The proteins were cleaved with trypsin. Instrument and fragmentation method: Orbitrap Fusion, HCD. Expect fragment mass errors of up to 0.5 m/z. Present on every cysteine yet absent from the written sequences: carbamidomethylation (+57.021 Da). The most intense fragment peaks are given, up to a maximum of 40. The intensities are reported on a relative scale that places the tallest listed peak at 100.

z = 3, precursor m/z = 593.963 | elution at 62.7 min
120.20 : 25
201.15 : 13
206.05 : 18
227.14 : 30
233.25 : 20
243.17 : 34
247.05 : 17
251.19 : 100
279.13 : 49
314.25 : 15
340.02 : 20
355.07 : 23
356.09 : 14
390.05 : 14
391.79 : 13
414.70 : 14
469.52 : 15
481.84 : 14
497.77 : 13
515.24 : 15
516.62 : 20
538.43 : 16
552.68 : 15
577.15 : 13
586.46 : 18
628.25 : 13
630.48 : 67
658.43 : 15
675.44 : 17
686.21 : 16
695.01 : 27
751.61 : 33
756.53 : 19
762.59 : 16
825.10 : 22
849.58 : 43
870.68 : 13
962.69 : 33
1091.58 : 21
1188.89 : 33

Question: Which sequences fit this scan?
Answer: MFIEAPELSSHSYIR
Reliability: 0.99
Other contenders: none found

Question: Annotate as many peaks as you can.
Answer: a2+ at 251.19, y11++ at 630.48, b2+ at 279.13, y7+ at 849.58, y13++ at 751.61, y8+ at 962.69, y10+ at 1188.89, y12++ at 695.01, F immonium at 120.20, y14++ at 825.10, y9+ at 1091.58, y5+ at 675.44, y12-H2O++ at 686.21, y6+ at 762.59, y4+ at 538.43, y5-NH3+ at 658.43, y8++ at 481.84

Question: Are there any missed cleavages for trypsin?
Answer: Missed cleavages: none.

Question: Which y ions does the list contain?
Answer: y4, y5, y6, y7, y8, y9, y10, y11, y12, y13 and y14.

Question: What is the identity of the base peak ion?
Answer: Ion: a2+. m/z: 251.19. Corresponds to the first 2 residues (MF), charge 1+, minus CO.

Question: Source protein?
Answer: Purine nucleoside phosphorylase (pgeF, A0AAX3WBS7), residues 1 to 15 (not unique: other genes encoding it, 2).